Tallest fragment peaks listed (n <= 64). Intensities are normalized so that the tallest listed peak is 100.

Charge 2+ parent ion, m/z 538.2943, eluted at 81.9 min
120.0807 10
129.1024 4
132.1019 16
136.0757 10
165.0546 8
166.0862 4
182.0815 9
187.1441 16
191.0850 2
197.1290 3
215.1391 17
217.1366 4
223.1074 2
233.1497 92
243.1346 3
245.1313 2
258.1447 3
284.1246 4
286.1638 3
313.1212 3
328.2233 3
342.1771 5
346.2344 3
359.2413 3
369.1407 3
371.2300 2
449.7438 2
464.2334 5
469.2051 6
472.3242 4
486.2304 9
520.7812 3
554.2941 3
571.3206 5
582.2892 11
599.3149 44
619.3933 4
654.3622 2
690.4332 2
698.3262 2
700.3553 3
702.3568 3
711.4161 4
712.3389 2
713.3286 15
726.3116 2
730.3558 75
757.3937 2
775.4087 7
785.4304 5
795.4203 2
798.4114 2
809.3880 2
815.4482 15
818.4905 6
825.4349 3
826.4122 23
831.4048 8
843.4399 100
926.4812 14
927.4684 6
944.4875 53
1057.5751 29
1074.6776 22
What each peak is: 132.1019 (y1) | 233.1497 (y2) | 346.2344 (y3) | 258.1447 (b2) | 486.2304 (b4) | 599.3149 (b5) | 730.3558 (b6) | 843.4399 (b7) | 944.4875 (b8) | 215.1391 (y2-H2O) | 328.2233 (y3-H2O) | 469.2051 (b4-NH3) | 582.2892 (b5-NH3) | 712.3389 (b6-H2O) | 713.3286 (b6-NH3) | 825.4349 (b7-H2O) | 826.4122 (b7-NH3) | 926.4812 (b8-H2O) | 927.4684 (b8-NH3) | 464.2334 (b8-NH3++) | 571.3206 (a5) | 702.3568 (a6) | 815.4482 (a7) | 217.1366 (internal-IM-CO) | 245.1313 (internal-IM) | 342.1771 (internal-NNI)
Interpretation: KENNIMITL [0.99]
PTMs: none
Chemical formula: C46H82N12O15S
Share of listed intensity explained: 72%
Cleavages seen: 6 of 8
Source protein: STE20-like serine/threonine-protein kinase (SLK, Q9H2G2)
Protein positions: 451-459
Species: Homo sapiens
Measured neutral mass: 1074.574 Da
Residues whose order the peaks leave open: K1-E2

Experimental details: This one is from Homo sapiens. Experimental condition: material: primary tumor tissue (large intestine); clinical group: colorectal adenocarcinoma; extract: HLA class I peptides (W6/32 immunoprecipitation). No digest: the peptides were measured without adding a protease. Analysis was carried out on Orbitrap Ascend.